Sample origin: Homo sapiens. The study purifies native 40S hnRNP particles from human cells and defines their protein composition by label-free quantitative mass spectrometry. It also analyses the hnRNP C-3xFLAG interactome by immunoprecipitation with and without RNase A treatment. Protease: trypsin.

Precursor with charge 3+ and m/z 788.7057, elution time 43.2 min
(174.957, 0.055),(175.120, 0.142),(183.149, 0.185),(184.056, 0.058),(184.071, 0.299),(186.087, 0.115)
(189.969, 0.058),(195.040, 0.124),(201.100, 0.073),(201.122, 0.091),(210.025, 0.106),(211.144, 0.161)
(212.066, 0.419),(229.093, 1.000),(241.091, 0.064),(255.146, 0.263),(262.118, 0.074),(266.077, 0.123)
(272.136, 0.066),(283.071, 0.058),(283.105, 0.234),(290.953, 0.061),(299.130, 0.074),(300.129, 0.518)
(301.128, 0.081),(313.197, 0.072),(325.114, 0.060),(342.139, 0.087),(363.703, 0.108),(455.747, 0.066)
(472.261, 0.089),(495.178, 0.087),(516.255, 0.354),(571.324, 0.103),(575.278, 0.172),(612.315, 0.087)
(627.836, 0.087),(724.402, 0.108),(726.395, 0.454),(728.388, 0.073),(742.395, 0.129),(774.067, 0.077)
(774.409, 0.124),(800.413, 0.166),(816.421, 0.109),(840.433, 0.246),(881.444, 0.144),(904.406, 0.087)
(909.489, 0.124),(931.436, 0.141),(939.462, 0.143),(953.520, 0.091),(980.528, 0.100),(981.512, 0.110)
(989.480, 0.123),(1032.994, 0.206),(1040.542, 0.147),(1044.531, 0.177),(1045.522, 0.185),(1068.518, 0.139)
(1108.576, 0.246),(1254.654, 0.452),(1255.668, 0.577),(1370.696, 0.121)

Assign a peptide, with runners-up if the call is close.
{"NNASTDYDLSDKSINPLGGFVH": "very strong"}

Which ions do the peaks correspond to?
255.146 [y2], 516.255 [y5], 726.395 [y7], 363.703 [y7 2+], 840.433 [y8], 953.520 [y9], 1040.542 [y10], 1370.696 [y13], 742.395 [y14 2+], 881.444 [y16 2+], 989.480 [y18 2+], 1032.994 [y19 2+], 1068.518 [y20 2+], 229.093 [b2], 300.129 [b3], 212.066 [b2-NH3], 283.105 [b3-NH3], 201.100 [a2], 272.136 [a3], 183.149 [internal-PL-CO], 186.087 [internal-NA], 201.122 [internal-LS], 211.144 [internal-PL], 262.118 [internal-GGF], 571.324 [internal-PLGGFV]

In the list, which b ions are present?
b2 and b3.

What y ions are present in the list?
y2, y5, y7, y8, y9, y10, y13, y14, y16, y18, y19 and y20.

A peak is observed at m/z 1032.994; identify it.
m/z 1032.994 corresponds to y19 2+, i.e. the last 19 residues (STDYDLSDKSINPLGGFVH), charge 2+.

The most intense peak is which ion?
The ion b2 accounts for m/z 229.093: the first 2 residues (NN), charge 1+.